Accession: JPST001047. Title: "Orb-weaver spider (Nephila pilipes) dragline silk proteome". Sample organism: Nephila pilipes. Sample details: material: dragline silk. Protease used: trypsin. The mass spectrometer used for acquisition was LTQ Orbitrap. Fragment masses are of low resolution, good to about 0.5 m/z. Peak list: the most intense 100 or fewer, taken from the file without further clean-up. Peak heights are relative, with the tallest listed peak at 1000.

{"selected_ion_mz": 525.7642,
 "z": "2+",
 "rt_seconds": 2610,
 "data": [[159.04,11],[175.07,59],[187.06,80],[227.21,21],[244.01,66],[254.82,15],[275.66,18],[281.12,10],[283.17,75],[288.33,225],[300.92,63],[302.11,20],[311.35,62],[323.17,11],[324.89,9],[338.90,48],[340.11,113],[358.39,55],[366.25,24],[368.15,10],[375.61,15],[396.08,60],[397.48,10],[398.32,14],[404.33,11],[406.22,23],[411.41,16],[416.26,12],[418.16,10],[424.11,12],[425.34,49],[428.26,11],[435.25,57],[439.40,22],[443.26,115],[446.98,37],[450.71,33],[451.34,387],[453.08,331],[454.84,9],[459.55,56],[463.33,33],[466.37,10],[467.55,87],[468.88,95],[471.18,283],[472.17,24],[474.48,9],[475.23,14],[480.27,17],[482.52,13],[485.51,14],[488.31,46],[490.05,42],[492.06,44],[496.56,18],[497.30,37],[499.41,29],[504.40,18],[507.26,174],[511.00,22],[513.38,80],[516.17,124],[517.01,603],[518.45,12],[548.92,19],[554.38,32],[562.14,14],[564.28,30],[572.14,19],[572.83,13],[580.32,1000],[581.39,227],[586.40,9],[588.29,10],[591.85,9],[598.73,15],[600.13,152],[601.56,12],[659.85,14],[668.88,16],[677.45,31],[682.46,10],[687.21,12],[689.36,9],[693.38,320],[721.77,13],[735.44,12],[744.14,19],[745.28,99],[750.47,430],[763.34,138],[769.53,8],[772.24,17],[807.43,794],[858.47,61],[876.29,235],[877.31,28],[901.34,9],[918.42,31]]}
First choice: GGEGGIEYIR
Match probability: 99%
Monoisotopic mass: 1049.5142 Da | Share of listed intensity explained: 74% | Backbone bonds with an ion: 9 of 9 | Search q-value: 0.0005 | Protein: Major ampullate spidroin 3C variant 1 (MaSp3C1, A0A8X6USJ2) | Species: Nephila pilipes | Specificity: one end was not made by the enzyme | Order taken from the database: none
Annotated peaks: y1 = 175.07, y2 = 288.33, y3 = 451.34, y4 = 580.32, y5 = 693.38, y6 = 750.47, y7 = 807.43, y8^2+ = 468.88, y9^2+ = 497.30, b3 = 244.01, b6 = 471.18, b7 = 600.13, b8 = 763.34, b9 = 876.29, y8-H2O = 918.42, b4-H2O = 283.17, b5-H2O = 340.11, b6-H2O = 453.08, b8-H2O = 745.28, b9-H2O = 858.47, a6 = 443.26, parent-H2O^2+ = 517.01, b6 isotope = 472.17, y4 isotope = 581.39, b9 isotope = 877.31